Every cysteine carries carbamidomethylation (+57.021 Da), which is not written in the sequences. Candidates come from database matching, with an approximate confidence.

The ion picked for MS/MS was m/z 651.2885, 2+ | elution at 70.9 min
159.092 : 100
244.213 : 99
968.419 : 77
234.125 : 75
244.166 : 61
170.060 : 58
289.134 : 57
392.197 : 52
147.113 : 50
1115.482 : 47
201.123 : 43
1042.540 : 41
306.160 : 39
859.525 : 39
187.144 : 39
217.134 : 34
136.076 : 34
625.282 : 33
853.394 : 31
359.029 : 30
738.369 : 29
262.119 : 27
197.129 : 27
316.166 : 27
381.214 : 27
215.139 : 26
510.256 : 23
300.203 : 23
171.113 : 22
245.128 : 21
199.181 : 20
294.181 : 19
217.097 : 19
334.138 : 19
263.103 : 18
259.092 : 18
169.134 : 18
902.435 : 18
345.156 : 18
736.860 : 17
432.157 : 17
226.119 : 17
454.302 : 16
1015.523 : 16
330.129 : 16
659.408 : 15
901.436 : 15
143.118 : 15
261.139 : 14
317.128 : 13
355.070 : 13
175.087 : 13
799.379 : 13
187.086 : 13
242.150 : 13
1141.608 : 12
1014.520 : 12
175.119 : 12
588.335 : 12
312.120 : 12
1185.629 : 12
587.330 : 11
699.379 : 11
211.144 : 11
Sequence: WFDDIDESFK [very high]
Modifications: none
Chemical formula: C61H80N12O20
Calculated monoisotopic mass: 1300.5612 Da
Share of listed intensity explained: 26%
Peak labels:
y1+: 147.113
imm. W: 159.092
y2+: 294.181
a2+: 306.160
y3+: 381.214
y4+: 510.256
y5+: 625.282
y6+: 738.369
y7+: 853.394
y8+: 968.419
y9+: 1115.482
Likely also present: EEAISIIQSAIK, charge 2, m/z 651.37; its peaks: b2+ 259.092, b3+ 330.129, y6+ 659.408, y8+ 859.525, b10+ 1042.540

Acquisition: The sample is from Entamoeba histolytica HM-1:IMSS. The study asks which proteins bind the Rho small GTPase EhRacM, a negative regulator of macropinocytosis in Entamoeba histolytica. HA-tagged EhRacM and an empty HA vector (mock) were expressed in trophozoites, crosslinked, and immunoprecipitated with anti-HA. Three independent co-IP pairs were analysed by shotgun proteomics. Sample conditions: strain: HM-1:IMSS; material: trophozoites; genotype: HA-EhRacM overexpression; treatment: DSP crosslinking; medium: BIS medium; extract: anti-HA co-immunoprecipitation eluate. Enzymatic digestion was performed using trypsin. Spectra were acquired on Orbitrap Fusion Lumos.